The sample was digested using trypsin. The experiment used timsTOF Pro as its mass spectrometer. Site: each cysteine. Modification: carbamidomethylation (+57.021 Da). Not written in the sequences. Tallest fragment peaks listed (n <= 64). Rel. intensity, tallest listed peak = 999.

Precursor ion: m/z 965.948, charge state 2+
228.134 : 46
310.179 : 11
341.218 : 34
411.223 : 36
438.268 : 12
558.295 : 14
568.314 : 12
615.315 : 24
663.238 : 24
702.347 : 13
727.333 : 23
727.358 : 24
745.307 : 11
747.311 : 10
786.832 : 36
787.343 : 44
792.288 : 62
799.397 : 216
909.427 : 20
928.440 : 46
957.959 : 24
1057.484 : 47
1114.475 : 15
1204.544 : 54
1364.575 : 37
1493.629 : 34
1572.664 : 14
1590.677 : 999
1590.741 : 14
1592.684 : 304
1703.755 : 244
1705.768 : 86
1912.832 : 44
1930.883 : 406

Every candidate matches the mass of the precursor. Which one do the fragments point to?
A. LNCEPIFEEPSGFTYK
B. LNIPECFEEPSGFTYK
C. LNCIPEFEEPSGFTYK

B, namely LNIPECFEEPSGFTYK. b and y ions matched to peaks: 12 for A, 18 for B and 12 for C.

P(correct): 99%
What each peak is: 1590.677 [y13]; 1930.883 [p]; 1703.755 [y14]; 799.397 [y7]; 792.288 [int(PECFEE)]; 1204.544 [y10]; 1057.484 [y9]; 928.440 [y8]; 228.134 [b2]; 787.343 [y13-NH3++]; 1364.575 [y11]; 411.223 [y3]; 786.832 [y13-H2O++]; 1493.629 [y12]; 341.218 [b3]; 615.315 [y5]; 727.333 [b6]; 1114.475 [b9-H2O]; 1572.664 [y13-H2O]; 558.295 [y4]; 702.347 [y6]; 438.268 [b4]; 310.179 [y2]; 747.311 [y12++]